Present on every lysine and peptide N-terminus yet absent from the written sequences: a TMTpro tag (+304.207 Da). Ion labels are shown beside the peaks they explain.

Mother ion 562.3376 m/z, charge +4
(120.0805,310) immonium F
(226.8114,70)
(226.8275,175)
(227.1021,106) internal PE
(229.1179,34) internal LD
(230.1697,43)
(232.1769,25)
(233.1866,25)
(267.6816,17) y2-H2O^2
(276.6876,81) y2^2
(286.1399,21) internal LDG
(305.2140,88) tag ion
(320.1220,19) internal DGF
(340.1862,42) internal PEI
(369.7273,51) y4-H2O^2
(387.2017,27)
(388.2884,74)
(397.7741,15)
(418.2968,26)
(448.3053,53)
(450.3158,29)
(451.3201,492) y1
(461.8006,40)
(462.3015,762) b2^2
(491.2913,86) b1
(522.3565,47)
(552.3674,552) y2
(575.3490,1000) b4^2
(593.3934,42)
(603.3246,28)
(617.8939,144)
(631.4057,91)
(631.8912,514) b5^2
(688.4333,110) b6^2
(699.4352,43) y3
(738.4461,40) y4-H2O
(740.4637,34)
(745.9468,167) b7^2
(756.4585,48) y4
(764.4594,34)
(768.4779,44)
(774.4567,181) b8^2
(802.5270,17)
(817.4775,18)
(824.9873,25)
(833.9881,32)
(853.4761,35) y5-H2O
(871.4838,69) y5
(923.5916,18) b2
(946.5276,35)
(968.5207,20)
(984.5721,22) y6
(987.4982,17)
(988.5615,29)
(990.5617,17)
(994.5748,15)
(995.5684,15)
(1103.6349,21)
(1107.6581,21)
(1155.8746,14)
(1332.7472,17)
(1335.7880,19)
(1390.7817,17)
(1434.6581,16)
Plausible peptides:
#1 WKPEILDGFTK | firm
Mods: only the fixed ones | Matched intensity: 77% | Bond coverage: 9 of 10 | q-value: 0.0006 | Neutral mass: 2245.321 Da
Probably co-isolated: LVNWEFAAK (3+, m/z 562.67): y2 (522.36) | y3 (593.39) | b3 (631.41) | y4 (740.46) | b5 (946.53)

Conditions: The protease here was trypsin. Tandem mass spectra were obtained on Orbitrap Fusion Lumos.